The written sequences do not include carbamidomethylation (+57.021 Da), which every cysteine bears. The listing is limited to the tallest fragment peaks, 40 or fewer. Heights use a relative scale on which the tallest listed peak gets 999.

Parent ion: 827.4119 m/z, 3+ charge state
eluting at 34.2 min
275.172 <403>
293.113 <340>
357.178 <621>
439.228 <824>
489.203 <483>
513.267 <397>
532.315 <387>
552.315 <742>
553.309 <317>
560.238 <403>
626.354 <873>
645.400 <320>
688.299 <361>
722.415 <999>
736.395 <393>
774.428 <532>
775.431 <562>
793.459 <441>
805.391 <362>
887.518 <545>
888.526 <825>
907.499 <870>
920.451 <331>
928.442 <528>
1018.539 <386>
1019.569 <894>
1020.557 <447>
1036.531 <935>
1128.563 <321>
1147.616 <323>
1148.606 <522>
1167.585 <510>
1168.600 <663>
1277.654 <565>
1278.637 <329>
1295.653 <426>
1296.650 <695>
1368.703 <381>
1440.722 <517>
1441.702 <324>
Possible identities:
#1 LDQVGIPDFEAGAMENAGLITYR [99%]
Mods: none | Chemical formula: C109H170N28O36S | Bond coverage: 11 of 22 | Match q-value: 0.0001 | From protein: Aminopeptidase (HNV28_10280, A0A7Y4IGA3) | Location: 250-272 | Protein's organism: Myxococcus xanthus | Precursor neutral mass: 2479.214 Da | Residues the ladder does not order: L1-Q3, V4-G5, P7-A11, G12-A13, G18-L19, T21-R23
Ions assigned: 357.18 [b3] | 439.23 [y3] | 489.20 [int PDFE] | 513.27 [b5] | 552.32 [y4] | 560.24 [int PDFEA] | 626.35 [b6] | 722.42 [y6] | 793.46 [y7] | 907.50 [y8] | 1018.54 [y9-H2O] | 1036.53 [y9] | 1167.59 [y10] | 1295.65 [y12]

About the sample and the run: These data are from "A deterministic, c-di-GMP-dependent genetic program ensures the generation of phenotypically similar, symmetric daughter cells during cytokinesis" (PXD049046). organism=Myxococcus xanthus. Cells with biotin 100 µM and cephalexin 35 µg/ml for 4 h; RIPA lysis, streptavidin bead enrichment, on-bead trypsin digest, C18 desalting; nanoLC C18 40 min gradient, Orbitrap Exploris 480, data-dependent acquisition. Conditions of this sample: material: cells; treatment: biotin 100 µM and cephalexin 35 µg/ml; time: 4 h; medium: 1% CTT liquid medium; extract: streptavidin enrichment of biotinylated proteins, on-bead tryptic digest. The peptides come from proteins digested with trypsin. Fragmentation by HCD; spectra measured on Orbitrap Exploris 480.